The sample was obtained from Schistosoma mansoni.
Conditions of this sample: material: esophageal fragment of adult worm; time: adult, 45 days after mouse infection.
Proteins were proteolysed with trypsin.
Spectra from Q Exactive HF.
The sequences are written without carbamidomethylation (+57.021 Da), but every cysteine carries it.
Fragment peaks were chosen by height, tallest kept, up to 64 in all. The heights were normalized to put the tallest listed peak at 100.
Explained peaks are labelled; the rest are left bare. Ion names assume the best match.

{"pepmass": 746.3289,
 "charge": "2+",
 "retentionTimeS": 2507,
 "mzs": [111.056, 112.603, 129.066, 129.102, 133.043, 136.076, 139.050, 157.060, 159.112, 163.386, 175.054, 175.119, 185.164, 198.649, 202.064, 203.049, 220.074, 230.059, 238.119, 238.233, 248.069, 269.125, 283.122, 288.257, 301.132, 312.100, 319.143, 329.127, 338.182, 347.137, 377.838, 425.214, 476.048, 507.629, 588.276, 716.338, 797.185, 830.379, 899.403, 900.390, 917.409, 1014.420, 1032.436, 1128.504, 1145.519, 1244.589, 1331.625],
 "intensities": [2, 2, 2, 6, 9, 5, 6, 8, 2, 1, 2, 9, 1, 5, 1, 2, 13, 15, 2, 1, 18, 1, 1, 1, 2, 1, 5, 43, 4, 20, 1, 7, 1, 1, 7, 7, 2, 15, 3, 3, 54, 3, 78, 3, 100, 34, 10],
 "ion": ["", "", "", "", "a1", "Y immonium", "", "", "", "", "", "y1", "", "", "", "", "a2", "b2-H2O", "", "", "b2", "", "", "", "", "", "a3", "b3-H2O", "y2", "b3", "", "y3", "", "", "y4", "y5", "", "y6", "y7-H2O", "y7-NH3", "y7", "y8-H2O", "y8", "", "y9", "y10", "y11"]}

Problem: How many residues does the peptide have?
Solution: The peptide has 12 residues.

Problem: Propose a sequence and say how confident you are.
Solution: {"CSVLDSNQYSYR": "99%"}

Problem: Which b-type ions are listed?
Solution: b2 and b3.

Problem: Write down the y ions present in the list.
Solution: y1, y2, y3, y4, y5, y6, y7, y8, y9, y10 and y11.

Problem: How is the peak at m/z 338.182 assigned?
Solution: Ion: y2. m/z: 338.182. Corresponds to the last 2 residues (YR), charge 1+.

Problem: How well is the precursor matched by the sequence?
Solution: The deviation from the calculated m/z of 746.3303 is -1.8 ppm.